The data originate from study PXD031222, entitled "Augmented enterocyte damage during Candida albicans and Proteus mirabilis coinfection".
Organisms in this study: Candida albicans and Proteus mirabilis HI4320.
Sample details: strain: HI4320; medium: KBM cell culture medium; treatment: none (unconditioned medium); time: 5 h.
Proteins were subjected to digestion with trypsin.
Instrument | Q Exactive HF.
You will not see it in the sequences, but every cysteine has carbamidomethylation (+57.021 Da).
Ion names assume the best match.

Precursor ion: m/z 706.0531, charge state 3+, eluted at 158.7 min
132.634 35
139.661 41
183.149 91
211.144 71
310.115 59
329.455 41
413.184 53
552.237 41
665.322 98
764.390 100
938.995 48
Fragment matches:
310.115	b3 +GHD
552.237	b5 +LE
665.322	b6 +I
764.390	b7 +V
183.149	int(PI-CO)
211.144	int(PI)
413.184	int(PWE)
Match: GHDLEIVVPIAPWEAALGTK 60%